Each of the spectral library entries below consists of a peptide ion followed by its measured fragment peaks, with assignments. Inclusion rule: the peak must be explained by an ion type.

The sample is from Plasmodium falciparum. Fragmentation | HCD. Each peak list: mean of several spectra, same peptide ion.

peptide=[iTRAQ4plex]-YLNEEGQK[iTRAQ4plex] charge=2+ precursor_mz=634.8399
101.071 64 Imm-Q
102.055 53 Imm-E
136.076 159 Imm-Y
145.108 707 tag ion
228.135 49 int LN
280.179 139 a1
291.216 999 y1
308.174 430 b1
401.266 48 y2-H2O
402.248 117 y2-NH3
419.276 82 y2
421.259 102 b2
476.298 514 y3
535.304 160 b3
587.331 105 y4-H2O
605.340 304 y4
625.836 98 parent-H2O 2+
626.331 192 parent-NH3 2+
664.346 182 b4
716.375 116 y5-H2O
734.385 162 y5
793.389 106 b5
831.401 99 y6-NH3
848.427 361 y6
850.414 55 b6
944.488 45 y7-NH3
961.513 356 y7
Estimated confidence: 0.99

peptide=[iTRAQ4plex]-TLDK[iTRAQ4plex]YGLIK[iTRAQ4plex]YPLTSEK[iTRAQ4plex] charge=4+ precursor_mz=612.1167
136.075 652 Imm-Y
145.108 344 tag ion
291.215 999 y1
402.245 359 y2-H2O
474.267 664 b3
483.779 448 b6 2+
488.974 439 b9 3+
507.290 829 y3
540.320 353 b7 2+
543.328 947 b10 3+
607.615 411 parent-H2O 4+
608.334 877 y4
658.066 568 y13 3+
818.472 665 y6
850.498 279 y12 2+
981.543 215 y7
Estimated confidence: 0.99

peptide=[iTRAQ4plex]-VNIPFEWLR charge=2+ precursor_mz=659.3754
145.109 246 tag ion
159.092 255 Imm-W
175.119 146 y1
358.221 223 b2
443.310 360 a3
471.305 278 b3
474.284 253 y3
847.447 999 y6
960.529 77 y7
1074.573 150 y8
Estimated confidence: 0.99